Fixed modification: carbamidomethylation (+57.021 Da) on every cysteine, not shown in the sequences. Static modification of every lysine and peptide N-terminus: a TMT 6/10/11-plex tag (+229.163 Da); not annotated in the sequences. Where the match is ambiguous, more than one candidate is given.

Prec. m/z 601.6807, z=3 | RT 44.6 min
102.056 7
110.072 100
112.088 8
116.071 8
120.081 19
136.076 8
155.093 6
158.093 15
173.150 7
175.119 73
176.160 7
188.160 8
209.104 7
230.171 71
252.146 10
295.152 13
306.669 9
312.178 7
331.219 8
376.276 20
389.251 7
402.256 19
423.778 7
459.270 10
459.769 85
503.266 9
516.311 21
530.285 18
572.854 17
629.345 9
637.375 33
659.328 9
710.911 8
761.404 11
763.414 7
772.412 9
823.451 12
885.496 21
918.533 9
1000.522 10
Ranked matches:
* TKDDIIEFAHR: 99%
Modified residues: only the fixed ones; Calculated mass: 1802.0092 Da; Precursor error: +6.1 ppm; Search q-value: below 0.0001; Source protein: Protein disulfide-isomerase TMX3 (Tmx3, Q8BXZ1); Residues: 121-131; Precursor neutral mass: 1802.020 Da
Identified fragments:
102.056 7 imm(E)
110.072 100 imm(H)
112.088 8 imm(R-NH3)
116.071 8 unknown
120.081 19 imm(F)
136.076 8 unknown
155.093 6 unknown
158.093 15 y1-NH3
173.150 7 unknown
175.119 73 y1
176.160 7 unknown
188.160 8 unknown
209.104 7 internal AH
230.171 71 cleaved tag
252.146 10 unknown
295.152 13 y2-NH3
306.669 9 unknown
312.178 7 y2
331.219 8 b1
376.276 20 unknown
389.251 7 unknown
402.256 19 b3++
423.778 7 unknown
459.270 10 unknown
459.769 85 b4++
503.266 9 unknown
516.311 21 b5++
530.285 18 y4
572.854 17 b6++
629.345 9 unknown
637.375 33 b7++
659.328 9 y5
710.911 8 b8++
761.404 11 unknown
763.414 7 unknown
772.412 9 y6
823.451 12 unknown
885.496 21 y7
918.533 9 b4
1000.522 10 y8

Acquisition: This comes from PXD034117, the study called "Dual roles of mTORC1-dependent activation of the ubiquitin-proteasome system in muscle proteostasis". The biological source of the sample is Mus musculus. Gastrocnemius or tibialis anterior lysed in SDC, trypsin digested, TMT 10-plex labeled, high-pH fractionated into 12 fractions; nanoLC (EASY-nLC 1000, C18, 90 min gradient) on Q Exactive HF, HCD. Conditions of this sample: material: skeletal muscle. Proteolysis was carried out with trypsin. What were the spectra measured on? Q Exactive HF.